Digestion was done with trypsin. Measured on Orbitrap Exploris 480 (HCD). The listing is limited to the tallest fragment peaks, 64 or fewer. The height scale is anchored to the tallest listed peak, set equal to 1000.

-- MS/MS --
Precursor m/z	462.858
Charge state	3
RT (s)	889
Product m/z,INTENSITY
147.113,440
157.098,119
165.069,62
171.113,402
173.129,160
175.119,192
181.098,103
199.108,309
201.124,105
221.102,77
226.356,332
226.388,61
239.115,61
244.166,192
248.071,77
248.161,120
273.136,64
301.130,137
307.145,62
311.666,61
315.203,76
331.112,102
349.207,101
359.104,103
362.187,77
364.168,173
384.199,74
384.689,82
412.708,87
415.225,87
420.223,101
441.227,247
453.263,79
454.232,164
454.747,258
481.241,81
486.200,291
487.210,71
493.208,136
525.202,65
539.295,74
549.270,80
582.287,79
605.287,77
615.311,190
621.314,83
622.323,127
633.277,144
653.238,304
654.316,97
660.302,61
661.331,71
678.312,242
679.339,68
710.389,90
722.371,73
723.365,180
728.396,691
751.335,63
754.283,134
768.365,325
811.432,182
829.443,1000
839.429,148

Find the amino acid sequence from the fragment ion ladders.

In neutral form, the 3+ precursor at m/z 462.858 has a mass of 1385.552 Da.

y fragments, read from the C-terminus, starting with one water and one proton (19.018):
y1 147.113: +128.095 = K
y2 307.145: +160.032 = C(+57.02)
y3 364.168: +57.023 = G
y4 493.208: +129.040 = E
y5 653.238: +160.030 = C(+57.02)
y6 754.283: +101.045 = T
From the last y ion up to MH+: 632.28 = an unresolved gap

b series, N-terminal residue first, counted from a proton (1.007):
b2 301.130: +300.123 = a gap (could be H + Y, or N + W, in either order)
b4 486.200: +185.070 = a gap (could be A + N, or G + Q, in either order)
b5 633.277: +147.077 = F

These steps get as far as (300.123 Da)(185.070 Da)FTC(cam)EGC(cam)K, leaving the gaps open.

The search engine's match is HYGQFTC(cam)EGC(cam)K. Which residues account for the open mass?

300.123 Da is HY, whose residues add up to 300.122.
185.070 Da is GQ, whose residues add up to 185.080.
Its calculated mass is 1385.549 Da, and the precursor gives 1385.552.

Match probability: 0.99
Explained peaks:
- 147.113: y1+
- 273.136: a2+
- 301.130: b2+
- 307.145: y2+
- 364.168: y3+
- 486.200: b4+
- 493.208: y4+
- 605.287: a5+
- 633.277: b5+
- 653.238: y5+
- 754.283: y6+